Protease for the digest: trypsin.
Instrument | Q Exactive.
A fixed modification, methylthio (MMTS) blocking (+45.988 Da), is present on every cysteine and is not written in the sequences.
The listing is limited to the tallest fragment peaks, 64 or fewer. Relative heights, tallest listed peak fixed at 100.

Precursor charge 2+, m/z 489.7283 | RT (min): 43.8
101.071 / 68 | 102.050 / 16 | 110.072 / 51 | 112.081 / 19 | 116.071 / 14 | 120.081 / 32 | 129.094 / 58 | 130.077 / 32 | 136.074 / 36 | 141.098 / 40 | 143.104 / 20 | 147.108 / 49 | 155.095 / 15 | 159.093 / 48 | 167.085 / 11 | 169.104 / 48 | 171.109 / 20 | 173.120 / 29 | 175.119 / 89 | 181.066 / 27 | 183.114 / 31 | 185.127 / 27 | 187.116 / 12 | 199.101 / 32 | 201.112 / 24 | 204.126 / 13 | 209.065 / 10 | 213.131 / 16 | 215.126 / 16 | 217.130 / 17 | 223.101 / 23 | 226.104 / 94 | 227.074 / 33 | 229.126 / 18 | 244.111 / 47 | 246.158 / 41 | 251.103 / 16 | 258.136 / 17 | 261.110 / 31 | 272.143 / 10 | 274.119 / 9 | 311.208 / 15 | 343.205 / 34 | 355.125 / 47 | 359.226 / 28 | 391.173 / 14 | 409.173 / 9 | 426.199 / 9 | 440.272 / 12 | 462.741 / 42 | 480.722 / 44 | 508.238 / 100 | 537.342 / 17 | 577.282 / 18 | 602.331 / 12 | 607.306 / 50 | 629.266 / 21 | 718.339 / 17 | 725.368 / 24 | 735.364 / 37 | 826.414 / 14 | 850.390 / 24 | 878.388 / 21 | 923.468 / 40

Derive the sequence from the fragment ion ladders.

The precursor m/z of 489.7283 at charge 2+ translates to a neutral mass of 977.442 Da.

Beginning at water plus a proton (19.018), read the y ions from the C-terminus:
y1 175.119: +156.101 = R
y2 246.158: +71.039 = A
y4 508.238: +262.080 = a gap that could be C(+45.99) + L/I, or D + F, or D + M(+15.99), or M + M
y5 607.306: +99.068 = V
y6 735.364: +128.058 = Q
y7 850.390: +115.026 = D
The gap from the last y ion to the whole peptide (MH+) is 128.06, which corresponds to Q

Sequence with mass gaps: QDQV<gap 262.080>AR.

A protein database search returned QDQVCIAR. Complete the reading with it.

C[+45.9877]I weighs 262.081, for the gap of 262.080.
Peptide mass: 977.442 Da (calculated).

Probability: 0.99
Fragment annotation: 508.238 y4 | 175.119 y1 | 101.071 a1 | 607.306 y5 | 355.125 b3-NH3 | 480.722 prec-H2O^2 | 246.158 y2 | 735.364 y6 | 850.390 y7 | 718.339 y6-NH3